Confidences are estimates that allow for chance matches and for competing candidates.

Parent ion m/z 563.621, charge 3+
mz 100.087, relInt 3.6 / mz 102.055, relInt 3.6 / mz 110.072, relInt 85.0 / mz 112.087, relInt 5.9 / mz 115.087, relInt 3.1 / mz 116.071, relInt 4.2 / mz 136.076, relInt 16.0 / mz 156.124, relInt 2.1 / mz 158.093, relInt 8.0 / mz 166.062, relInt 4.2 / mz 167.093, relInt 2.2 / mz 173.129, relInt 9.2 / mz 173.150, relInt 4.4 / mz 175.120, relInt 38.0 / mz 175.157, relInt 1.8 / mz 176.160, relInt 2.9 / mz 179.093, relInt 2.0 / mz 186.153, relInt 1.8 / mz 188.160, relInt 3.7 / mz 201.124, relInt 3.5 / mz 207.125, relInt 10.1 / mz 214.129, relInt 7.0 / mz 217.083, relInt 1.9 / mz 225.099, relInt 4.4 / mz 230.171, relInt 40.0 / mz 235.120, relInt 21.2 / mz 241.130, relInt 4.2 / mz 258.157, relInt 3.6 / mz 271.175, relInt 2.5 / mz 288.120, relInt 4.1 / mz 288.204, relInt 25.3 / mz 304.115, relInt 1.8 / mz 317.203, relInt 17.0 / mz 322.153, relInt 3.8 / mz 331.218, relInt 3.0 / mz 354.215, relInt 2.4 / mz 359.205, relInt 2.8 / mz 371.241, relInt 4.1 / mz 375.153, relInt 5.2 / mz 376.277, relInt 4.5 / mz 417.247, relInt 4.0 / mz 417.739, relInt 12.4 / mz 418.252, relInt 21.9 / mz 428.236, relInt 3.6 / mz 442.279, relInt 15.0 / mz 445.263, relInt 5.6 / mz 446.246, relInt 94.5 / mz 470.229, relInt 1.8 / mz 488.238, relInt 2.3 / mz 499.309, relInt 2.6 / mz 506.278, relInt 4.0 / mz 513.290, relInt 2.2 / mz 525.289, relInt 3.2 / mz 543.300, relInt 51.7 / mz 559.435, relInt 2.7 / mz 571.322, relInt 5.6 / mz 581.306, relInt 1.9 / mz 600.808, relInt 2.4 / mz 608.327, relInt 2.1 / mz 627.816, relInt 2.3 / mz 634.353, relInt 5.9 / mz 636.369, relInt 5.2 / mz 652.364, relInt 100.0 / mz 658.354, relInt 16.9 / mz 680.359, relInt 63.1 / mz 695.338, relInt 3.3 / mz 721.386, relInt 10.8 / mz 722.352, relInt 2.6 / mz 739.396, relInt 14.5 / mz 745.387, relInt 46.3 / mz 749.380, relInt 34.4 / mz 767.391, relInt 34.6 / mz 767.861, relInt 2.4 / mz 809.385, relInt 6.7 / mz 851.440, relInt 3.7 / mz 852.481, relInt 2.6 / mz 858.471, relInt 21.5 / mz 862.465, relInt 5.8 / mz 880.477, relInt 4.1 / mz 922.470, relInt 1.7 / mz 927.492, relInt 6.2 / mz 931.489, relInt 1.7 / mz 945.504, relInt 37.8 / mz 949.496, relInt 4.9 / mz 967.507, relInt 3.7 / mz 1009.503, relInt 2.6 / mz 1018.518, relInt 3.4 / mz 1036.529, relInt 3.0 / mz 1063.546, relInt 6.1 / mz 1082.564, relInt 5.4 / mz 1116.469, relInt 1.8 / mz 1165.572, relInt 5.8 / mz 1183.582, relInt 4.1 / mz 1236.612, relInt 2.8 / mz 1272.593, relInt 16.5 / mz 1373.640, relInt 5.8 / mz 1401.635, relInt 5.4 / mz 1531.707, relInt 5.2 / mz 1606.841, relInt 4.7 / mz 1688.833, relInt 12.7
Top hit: [+229.1629]-SEPHSLSSEALM[+15.9949]R
P(correct): 99%
Could also be: nothing close
PTMs: a TMT 6/10/11-plex tag on the N-terminus and oxidation on M12
Elemental formula: C67[13C]4H118N19[15N]O25S
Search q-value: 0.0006
Protein's organism: Homo sapiens
Order taken from the database: S8-E9
Fragment matches:
E immonium 102.06
H immonium 110.07
R-NH3 immonium 112.09
y1-NH3 158.09
int. SL-CO 173.13
y1 175.12
int. SL 201.12
int. PH-CO 207.13
int. SE 217.08
int. HS 225.10
intact tag 230.17
int. PH 235.12
y2-CH4SO 258.16
int. SEA 288.12
int. SSE 304.12
b1 317.20
y2 322.15
y3-CH4SO 371.24
int. SSEA 375.15
a2 418.25
b2-H2O 428.24
y4-CH4SO 442.28
b2 446.25
y4 506.28
b3-H2O 525.29
b3 543.30
y5-CH4SO 571.32
b10^2+ 627.82
a4 652.36
y6-CH4SO 658.35
b4 680.36
y6 722.35
a5 739.40
y7-CH4SO 745.39
b5-H2O 749.38
b5 767.39
y7 809.39
a6 852.48
y8-CH4SO 858.47
b6-H2O 862.47
b6 880.48
y8 922.47
y9-CH4SO 945.50
b7-H2O 949.50
b7 967.51
y9 1009.50
b8-H2O 1036.53
y10-CH4SO 1082.56
b9-H2O 1165.57
b9 1183.58
b10-H2O 1236.61

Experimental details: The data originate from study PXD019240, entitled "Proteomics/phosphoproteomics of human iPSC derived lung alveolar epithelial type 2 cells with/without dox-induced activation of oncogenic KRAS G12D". Origin (species): Homo sapiens. Sample conditions: strain: iPSC line with NKX2-1 GFP and SFTPC tdTomato reporters; material: iPSC-derived alveolar epithelial type 2 cells; genotype: doxycycline-inducible KRAS G12D in AAVS1; extract: whole proteome; tmt mix: doxycycline vs vehicle. Protein digestion was performed with trypsin. Data acquired on Q Exactive HF-X. The peak lists were processed by MaxQuant, which moves fragments of known charge to their 1+ m/z.